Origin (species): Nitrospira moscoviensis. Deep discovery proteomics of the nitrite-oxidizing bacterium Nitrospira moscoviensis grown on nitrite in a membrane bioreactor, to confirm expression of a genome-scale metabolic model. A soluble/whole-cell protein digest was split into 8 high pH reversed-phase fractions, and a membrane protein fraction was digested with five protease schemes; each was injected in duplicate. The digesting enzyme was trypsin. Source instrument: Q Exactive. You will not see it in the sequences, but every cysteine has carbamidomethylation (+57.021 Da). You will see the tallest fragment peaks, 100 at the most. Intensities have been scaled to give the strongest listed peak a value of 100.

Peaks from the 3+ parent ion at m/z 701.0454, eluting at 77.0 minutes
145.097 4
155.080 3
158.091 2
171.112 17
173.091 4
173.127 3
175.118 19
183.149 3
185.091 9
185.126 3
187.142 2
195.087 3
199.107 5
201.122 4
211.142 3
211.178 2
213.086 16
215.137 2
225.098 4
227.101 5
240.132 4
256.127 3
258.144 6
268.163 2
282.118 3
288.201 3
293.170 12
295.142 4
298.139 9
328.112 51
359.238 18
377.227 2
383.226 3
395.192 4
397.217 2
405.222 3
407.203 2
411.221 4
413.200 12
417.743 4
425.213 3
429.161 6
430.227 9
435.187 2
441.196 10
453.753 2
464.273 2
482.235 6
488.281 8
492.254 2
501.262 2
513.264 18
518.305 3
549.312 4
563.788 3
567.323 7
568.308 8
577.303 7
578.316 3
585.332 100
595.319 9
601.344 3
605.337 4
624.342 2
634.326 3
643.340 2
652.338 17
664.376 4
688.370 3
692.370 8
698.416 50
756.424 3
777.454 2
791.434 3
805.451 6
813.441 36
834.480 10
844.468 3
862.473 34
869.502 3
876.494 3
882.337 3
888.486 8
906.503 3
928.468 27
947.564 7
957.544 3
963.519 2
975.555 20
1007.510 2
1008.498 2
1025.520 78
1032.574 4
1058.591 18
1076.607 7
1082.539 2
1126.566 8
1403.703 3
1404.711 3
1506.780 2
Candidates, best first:
#1 AVSLSHGPLLTPDDLPEAIR [0.99]
Calculated mass: 2100.1215 Da; Error: -3.4 ppm; Observed mass: 2100.114 Da
Peak assignments: 175.118 y1, 288.201 y2, 359.238 y3, 488.281 y4, 585.332 y5, 293.170 y5++, 698.416 y6, 813.441 y7, 928.468 y8, 1025.520 y9, 513.264 y9++, 1126.566 y10, 563.788 y10++, 171.112 b2, 258.144 b3, 595.319 b6, 652.338 b7, 862.473 b9, 975.555 b10, 1076.607 b11, 1403.703 b14, 158.091 y1-NH3, 567.323 y5-H2O, 568.308 y5-NH3, 1007.510 y9-H2O, 1008.498 y9-NH3, 240.132 b3-H2O, 577.303 b6-H2O, 634.326 b7-H2O, 844.468 b9-H2O, 957.544 b10-H2O, 1058.591 b11-H2O, 624.342 a7, 834.480 a9, 947.564 a10, 155.080 internal-GP, 173.127 internal-SL-CO, 183.149 internal-PL-CO, 185.091 internal-PD-CO, 185.126 internal-AI, 187.142 internal-LT-CO, 195.087 internal-HG, 199.107 internal-TP, 201.122 internal-SL, 211.142 internal-PL, 213.086 internal-PD, 215.137 internal-LT, 225.098 internal-SH, 227.101 internal-PE, 268.163 internal-GPL, 282.118 internal-SHG, 298.139 internal-PEA, 328.112 internal-PDD, 405.222 internal-HGPL, 411.221 internal-LPEA, 425.213 internal-SLSH, 429.161 internal-TPDD, 441.196 internal-PDDL, 1404.711 b14 13C
Further peaks fit a co-eluting peptide: TAFDVILAAAPADK (2+, m/z 701.88): 173.091 b2, 430.227 y4, 435.187 b4, 501.262 y5, 643.340 y7, 756.424 y8, 869.502 y9